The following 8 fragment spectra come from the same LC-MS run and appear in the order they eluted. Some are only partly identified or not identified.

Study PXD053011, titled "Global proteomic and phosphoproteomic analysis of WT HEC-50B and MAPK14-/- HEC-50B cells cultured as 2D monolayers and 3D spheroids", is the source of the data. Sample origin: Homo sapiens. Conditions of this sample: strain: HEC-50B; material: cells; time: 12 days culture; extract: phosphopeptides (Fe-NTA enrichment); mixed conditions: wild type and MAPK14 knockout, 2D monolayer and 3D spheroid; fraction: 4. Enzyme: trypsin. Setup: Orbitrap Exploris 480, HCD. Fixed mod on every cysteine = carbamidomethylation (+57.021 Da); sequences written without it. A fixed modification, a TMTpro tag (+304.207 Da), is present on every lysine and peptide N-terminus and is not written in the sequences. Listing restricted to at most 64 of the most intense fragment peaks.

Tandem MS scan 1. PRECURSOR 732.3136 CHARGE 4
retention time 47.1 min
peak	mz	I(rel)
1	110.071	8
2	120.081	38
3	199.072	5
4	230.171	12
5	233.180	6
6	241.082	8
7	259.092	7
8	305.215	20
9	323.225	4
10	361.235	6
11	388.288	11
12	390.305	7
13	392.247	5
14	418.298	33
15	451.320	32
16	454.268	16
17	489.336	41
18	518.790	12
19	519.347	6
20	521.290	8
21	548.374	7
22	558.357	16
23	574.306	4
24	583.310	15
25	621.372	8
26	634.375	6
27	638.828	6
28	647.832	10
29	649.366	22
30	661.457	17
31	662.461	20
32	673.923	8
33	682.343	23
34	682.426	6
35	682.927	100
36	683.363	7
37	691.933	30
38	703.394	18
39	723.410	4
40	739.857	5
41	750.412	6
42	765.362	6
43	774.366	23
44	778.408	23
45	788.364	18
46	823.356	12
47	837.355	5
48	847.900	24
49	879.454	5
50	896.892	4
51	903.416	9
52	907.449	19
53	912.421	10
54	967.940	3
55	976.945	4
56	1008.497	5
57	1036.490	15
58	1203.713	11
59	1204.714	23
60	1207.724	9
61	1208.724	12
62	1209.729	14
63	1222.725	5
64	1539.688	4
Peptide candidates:
1) IACEEEFS(ph)DS(ph)EEEGEGGRK | 99%
Molecular formula: C102[13C]14H184N26[15N]4O51P2S | Matched intensity: 45% | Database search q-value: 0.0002 | Residues whose order the peaks leave open: F7-S10, G14-E15, G16-R18
Explained peaks: 451.320: y1 +K | 361.235: y4 2+ +GGR | 454.268: y6 2+ +GE | 518.790: y7 2+ +E | 583.310: y8 2+ +E | 647.832: y9 2+ +E | 418.298: b1 +I | 489.336: b2 +A | 649.366: b3 +C | 778.408: b4 +E | 907.449: b5 +E | 1036.490: b6 +E | 574.306: y8-H2O 2+ | 638.828: y9-H2O 2+ | 682.343: y10-H3PO4 2+ | 739.857: y11-H3PO4 2+ | 823.356: y12-H3PO4 2+ | 896.892: y13-H3PO4 2+ | 390.305: a1 | 621.372: a3 | 750.412: a4 | 879.454: a5 | 1008.497: a6 | 241.082: EE-H2O internal | 259.092: EE internal | 120.081: F immonium | 305.215: whole tag

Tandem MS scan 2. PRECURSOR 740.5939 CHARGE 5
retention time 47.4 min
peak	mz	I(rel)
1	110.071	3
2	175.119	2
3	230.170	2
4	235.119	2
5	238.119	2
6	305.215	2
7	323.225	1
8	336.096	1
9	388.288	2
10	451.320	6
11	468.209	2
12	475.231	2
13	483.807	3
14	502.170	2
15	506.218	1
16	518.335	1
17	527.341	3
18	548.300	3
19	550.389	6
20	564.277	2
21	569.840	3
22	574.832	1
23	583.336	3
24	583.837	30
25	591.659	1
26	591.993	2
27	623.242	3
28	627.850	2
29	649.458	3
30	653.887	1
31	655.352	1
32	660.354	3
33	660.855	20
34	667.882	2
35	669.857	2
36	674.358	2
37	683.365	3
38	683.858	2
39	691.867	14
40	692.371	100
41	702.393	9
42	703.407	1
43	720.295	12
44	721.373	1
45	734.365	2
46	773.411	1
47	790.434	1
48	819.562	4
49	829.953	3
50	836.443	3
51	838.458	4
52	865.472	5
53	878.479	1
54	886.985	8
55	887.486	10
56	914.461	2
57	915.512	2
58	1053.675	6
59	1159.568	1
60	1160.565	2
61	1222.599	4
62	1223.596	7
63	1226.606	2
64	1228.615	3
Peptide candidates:
1) GNEEKPAS(ph)PSAAVPPGTDHDPHGLVVK | 98%
Molecular formula: C141[13C]21H260N37[15N]6O52P | Matched intensity: 36% | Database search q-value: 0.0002 | Residues whose order the peaks leave open: G1-E4, P6-A7, S8-A12, P15-D20, P21-H22, G23-L24
Explained peaks: 451.320: y1 +K | 550.389: y2 +V | 649.458: y3 +V | 819.562: y5 +GL | 1053.675: y7 +PH | 527.341: y7 2+ | 838.458: y13 2+ | 886.985: y14 2+ +P | 591.659: y14 3+ | 734.365: b4 | 583.837: b5 2+ +K | 667.882: b7 2+ +PA | 914.461: b12 2+ | 878.479: y14-NH3 2+ | 574.832: b5-H2O 2+ | 702.393: b8-H3PO4 2+ | 829.953: b11-H3PO4 2+ | 865.472: b12-H3PO4 2+ | 336.096: PAS(ph) internal | 468.209: PPGTD internal | 623.242: PGTDHD internal | 110.071: H immonium | 305.215: whole tag | 591.993: y14 3+ M+1 | 887.486: y14 2+ M+1

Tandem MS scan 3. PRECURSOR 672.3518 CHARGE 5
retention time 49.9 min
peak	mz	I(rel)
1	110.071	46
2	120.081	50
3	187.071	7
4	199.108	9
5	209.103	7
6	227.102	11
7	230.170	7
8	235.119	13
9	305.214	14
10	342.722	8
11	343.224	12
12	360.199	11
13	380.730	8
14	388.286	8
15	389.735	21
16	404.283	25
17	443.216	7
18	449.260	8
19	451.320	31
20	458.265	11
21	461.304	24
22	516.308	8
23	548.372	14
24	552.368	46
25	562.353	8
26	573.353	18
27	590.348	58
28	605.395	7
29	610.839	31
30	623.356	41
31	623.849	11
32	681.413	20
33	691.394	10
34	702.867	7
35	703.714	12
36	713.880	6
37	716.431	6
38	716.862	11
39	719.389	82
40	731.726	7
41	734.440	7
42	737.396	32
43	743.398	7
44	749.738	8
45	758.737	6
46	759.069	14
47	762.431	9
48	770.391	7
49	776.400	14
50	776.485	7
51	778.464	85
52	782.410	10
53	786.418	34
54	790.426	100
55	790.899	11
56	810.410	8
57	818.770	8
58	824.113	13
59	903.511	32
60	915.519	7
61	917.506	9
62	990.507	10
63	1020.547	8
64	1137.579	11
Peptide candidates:
1) VGEEALFTSGRPLTAHS(ph)PHAHPETK | 98%
Molecular formula: C133[13C]14H232N37[15N]4O46P | Matched intensity: 67% | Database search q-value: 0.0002 | Residues whose order the peaks leave open: F7-A15, H16-S17, P18-A20
Explained peaks: 451.320: y1 +K | 552.368: y2 +T | 681.413: y3 +E | 778.464: y4 +P | 389.735: y4 2+ | 915.519: y5 +H | 458.265: y5 2+ | 610.839: y8 2+ +PHA | 404.283: b1 +V | 461.304: b2 +G | 590.348: b3 +E | 719.389: b4 +E | 790.426: b5 +A | 903.511: b6 +L | 917.506: b15 2+ | 380.730: y4-H2O 2+ | 449.260: y5-H2O 2+ | 713.880: y10-H3PO4 2+ | 1020.547: b17-H3PO4 2+ | 562.353: a3 | 691.394: a4 | 762.431: a5 | 187.071: GE internal | 199.108: PE-CO internal | 209.103: AH internal | 227.102: PE internal | 235.119: PH internal | 443.216: EEAL internal | 110.071: H immonium | 120.081: F immonium | 305.214: whole tag

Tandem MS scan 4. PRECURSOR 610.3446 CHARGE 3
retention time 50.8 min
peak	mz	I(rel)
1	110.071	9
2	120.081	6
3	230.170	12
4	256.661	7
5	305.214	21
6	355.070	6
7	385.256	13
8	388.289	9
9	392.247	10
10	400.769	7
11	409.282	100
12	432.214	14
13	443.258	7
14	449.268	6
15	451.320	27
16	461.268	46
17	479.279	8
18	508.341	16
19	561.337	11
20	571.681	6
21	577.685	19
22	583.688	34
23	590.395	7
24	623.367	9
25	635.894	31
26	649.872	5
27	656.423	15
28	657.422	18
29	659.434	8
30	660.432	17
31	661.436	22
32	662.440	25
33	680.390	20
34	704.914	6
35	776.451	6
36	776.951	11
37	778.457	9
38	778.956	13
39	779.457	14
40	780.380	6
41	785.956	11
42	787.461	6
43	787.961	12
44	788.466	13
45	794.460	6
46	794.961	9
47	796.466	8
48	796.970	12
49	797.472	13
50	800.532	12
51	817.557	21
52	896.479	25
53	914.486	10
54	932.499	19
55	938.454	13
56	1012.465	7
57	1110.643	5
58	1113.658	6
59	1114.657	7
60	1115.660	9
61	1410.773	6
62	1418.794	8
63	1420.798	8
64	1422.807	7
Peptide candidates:
1) SS(ph)PQLDPLRK | 90%
Molecular formula: C65[13C]14H136N17[15N]4O25P | Matched intensity: 36% | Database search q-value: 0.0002 | Residues whose order the peaks leave open: P3-D6, P7-R9
Explained peaks: 451.320: y1 +K | 817.557: y4 +PLR | 409.282: y4 2+ | 635.894: y8 2+ | 392.247: b1 +S | 1012.465: b6 | 590.395: y2-NH3 | 800.532: y4-NH3 | 400.769: y4-NH3 2+ | 461.268: b2-H3PO4 | 914.486: b6-H3PO4 | 577.685: precursor-H3PO4 3+ | 305.214: whole tag

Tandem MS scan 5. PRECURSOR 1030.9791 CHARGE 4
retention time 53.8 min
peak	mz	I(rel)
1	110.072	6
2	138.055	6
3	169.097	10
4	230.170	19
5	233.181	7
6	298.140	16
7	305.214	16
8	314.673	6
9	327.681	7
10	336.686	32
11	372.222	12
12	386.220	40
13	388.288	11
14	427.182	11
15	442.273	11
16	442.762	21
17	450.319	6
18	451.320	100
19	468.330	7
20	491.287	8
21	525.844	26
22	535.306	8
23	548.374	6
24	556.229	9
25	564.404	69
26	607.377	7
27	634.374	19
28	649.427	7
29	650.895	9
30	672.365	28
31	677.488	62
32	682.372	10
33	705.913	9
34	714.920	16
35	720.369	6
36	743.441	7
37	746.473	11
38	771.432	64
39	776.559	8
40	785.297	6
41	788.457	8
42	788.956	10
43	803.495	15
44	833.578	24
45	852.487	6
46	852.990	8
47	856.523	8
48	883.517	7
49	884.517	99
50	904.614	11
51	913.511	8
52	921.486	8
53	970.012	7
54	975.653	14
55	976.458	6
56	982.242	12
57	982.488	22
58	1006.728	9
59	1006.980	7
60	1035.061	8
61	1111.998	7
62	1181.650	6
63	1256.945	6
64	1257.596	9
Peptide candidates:
1) KVVDYSQFQES(ph)DDADEDYGRDS(ph)GPPTK | 70%
2) KVVDYSQFQES(ph)DDADEDY(ph)GRDSGPPTK | 10%
3) KVVDYSQFQESDDADEDY(ph)GRDS(ph)GPPTK | 5%
Same sequence; the site is what is uncertain.
Explained peaks (best match): 451.320: y1 +K | 649.427: y3 +PT | 746.473: y4 +P | 803.495: y5 +G | 468.330: b3 2+ +KVV | 525.844: b4 2+ +D | 607.377: b5 2+ +Y | 650.895: b6 2+ +S | 714.920: b7 2+ +Q | 788.457: b8 2+ +F | 852.487: b9 2+ +Q | 682.372: y10-H3PO4 2+ | 705.913: b7-H2O 2+ | 305.214: whole tag | 788.956: b8 2+ M+1 | 852.990: b9 2+ M+1

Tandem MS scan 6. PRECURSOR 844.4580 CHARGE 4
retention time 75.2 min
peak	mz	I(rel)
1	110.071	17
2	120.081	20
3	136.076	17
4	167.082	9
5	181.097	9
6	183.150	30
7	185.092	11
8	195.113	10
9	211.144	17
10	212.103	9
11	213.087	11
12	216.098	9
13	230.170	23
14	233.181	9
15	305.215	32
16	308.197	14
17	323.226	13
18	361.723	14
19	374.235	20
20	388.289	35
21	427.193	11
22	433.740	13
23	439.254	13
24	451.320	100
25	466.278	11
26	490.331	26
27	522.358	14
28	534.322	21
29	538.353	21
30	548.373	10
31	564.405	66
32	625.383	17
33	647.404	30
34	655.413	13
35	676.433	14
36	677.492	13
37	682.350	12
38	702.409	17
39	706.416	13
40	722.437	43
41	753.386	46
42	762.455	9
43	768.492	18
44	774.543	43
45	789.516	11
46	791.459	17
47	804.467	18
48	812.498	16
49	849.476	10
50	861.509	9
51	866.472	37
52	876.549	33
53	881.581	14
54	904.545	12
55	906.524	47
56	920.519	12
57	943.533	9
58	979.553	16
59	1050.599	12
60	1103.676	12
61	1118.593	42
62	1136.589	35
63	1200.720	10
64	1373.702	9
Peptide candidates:
1) S(ph)PLALLAQTCSQIGKPDPSPSSK | 99%
Molecular formula: C126[13C]21H248N31[15N]6O47PS | Matched intensity: 41% | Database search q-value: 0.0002 | Residues whose order the peaks leave open: S1-L3, Q8-I13, G14-K15, P16-D17, P18-S19
Explained peaks: 451.320: y1 +K | 538.353: y2 +S | 625.383: y3 +S | 722.437: y4 +P | 361.723: y4 2+ | 906.524: y6 +PS | 1118.593: y8 +PD | 804.467: y10 2+ +GK | 682.350: b3 +S(ph)PL | 753.386: b4 +A | 866.472: b5 +L | 979.553: b6 +L | 1050.599: b7 +A | 791.459: y5-H2O | 655.413: b4-H3PO4 | 768.492: b5-H3PO4 | 881.581: b6-H3PO4 | 702.409: GKPD internal | 305.215: whole tag

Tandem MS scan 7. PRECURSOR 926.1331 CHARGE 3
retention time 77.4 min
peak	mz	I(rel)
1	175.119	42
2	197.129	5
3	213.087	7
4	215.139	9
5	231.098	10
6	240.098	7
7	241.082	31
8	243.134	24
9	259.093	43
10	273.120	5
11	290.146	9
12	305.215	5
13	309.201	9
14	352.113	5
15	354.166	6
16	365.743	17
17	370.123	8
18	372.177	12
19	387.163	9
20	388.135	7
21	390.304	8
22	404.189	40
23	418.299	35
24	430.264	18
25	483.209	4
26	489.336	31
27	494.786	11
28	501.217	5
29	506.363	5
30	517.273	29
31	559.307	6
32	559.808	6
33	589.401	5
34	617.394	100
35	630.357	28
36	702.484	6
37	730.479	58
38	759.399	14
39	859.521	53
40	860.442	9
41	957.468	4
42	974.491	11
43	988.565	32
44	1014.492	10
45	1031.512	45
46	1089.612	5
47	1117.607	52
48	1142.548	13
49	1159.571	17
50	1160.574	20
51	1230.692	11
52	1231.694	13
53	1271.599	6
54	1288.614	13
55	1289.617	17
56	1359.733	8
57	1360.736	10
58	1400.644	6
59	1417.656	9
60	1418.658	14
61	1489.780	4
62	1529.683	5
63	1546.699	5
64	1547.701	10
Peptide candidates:
1) IAQLEEELEEEQGNTELINDR | 99%
Molecular formula: C110[13C]7H191N29[15N]2O46 | Matched intensity: 90% | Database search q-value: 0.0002 | Residues whose order the peaks leave open: none
Explained peaks: 175.119: y1 +R | 290.146: y2 +D | 404.189: y3 +N | 517.273: y4 +I | 630.357: y5 +L | 759.399: y6 +E | 860.442: y7 +T | 974.491: y8 +N | 1031.512: y9 +G | 1159.571: y10 +Q | 1288.614: y11 +E | 1417.656: y12 +E | 1546.699: y13 +E | 418.299: b1 +I | 489.336: b2 +A | 617.394: b3 +Q | 730.479: b4 +L | 859.521: b5 +E | 988.565: b6 +E | 1117.607: b7 +E | 1230.692: b8 +L | 1359.733: b9 +E | 273.120: y2-NH3 | 387.163: y3-NH3 | 957.468: y8-NH3 | 1014.492: y9-NH3 | 1142.548: y10-NH3 | 1529.683: y13-NH3 | 390.304: a1 | 589.401: a3 | 702.484: a4 | 1089.612: a7 | 213.087: TE-H2O internal | 215.139: LE-CO internal | 231.098: TE internal | 241.082: EE-H2O internal | 243.134: LE internal | 259.093: EE internal | 354.166: LEE-H2O internal | 370.123: EEE-H2O internal | 372.177: LEE internal | 388.135: EEE internal | 501.217: LEEE internal | 305.215: whole tag | 1160.574: y10 M+1 | 1231.694: b8 M+1 | 1289.617: y11 M+1 | 1360.736: b9 M+1 | 1418.658: y12 M+1 | 1547.701: y13 M+1

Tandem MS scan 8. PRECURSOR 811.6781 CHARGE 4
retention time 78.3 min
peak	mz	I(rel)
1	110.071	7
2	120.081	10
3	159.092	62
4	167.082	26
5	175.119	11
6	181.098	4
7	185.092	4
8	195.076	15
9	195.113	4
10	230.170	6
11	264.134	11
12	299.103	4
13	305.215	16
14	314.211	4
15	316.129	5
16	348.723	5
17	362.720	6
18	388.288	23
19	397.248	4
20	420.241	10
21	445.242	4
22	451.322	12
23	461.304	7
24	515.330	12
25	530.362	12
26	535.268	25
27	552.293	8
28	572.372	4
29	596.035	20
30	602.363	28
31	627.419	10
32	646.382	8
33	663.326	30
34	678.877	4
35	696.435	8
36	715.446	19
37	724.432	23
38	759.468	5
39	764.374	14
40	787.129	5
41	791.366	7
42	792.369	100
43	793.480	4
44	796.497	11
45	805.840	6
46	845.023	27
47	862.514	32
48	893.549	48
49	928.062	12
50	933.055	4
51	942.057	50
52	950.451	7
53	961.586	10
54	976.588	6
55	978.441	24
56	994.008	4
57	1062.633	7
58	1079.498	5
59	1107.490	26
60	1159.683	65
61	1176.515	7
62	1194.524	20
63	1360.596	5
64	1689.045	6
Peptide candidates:
1) DDQEWESPS(ph)PPKPTVFISGVIAR | 90%
Molecular formula: C131[13C]14H226N31[15N]4O46P | Matched intensity: 75% | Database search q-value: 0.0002 | Residues whose order the peaks leave open: P8-S9, G19-A22
Explained peaks: 175.119: y1 +R | 515.330: y5 | 602.363: y6 +S | 715.446: y7 +I | 862.514: y8 +F | 961.586: y9 +V | 1062.633: y10 +T | 1159.683: y11 +P | 796.497: y12 2+ +K | 1689.045: y13 +P | 845.023: y13 2+ | 893.549: y14 2+ +P | 596.035: y14 3+ | 420.241: b1 +D | 535.268: b2 +D | 663.326: b3 +Q | 792.369: b4 +E | 978.441: b5 +W | 1107.490: b6 +E | 1194.524: b7 +S | 928.062: y15-H3PO4 2+ | 976.588: y16-H3PO4 2+ | 1176.515: b7-H2O | 1360.596: b9-H3PO4 | 994.008: b12-H3PO4 2+ | 764.374: a4 | 950.451: a5 | 1079.498: a6 | 167.082: SP-H2O internal | 185.092: SP internal | 195.113: PP internal | 316.129: EW internal | 445.242: PTVF internal | 530.362: PK internal | 627.419: PPK internal | 120.081: F immonium | 159.092: W immonium | 305.215: whole tag